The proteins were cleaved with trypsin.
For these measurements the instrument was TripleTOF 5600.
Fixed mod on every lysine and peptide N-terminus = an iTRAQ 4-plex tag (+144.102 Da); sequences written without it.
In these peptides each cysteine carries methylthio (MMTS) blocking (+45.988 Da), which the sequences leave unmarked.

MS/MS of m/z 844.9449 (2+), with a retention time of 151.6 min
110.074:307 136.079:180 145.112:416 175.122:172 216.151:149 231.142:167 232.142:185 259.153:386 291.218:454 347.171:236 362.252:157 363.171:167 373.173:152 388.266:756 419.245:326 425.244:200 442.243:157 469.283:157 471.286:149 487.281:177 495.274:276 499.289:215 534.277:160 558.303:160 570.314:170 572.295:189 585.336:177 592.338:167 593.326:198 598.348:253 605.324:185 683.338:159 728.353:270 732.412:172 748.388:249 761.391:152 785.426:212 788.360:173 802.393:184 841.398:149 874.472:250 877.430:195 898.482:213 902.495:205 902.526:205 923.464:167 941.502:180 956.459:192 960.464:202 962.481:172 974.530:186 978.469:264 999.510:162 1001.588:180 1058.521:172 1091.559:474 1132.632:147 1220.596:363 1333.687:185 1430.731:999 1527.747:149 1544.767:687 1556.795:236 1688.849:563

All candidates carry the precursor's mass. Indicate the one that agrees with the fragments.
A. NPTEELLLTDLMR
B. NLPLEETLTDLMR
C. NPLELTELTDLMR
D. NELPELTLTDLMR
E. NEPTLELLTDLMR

C: NPLELTELTDLMR. b and y ions with a match: 8 for A, 9 for B, 12 for C, 8 for D and 7 for E.

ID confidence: 99%
Labelled peaks: y12 (1430.731), y9 (1091.559), b1 (259.153), y10 (1220.596), y3 (419.245), y8 (978.469), y6 (748.388), y8-H2O (960.464), y7 (877.430), y11 (1333.687), b7 (941.502), y1 (175.122), y4 (534.277), b3 (469.283)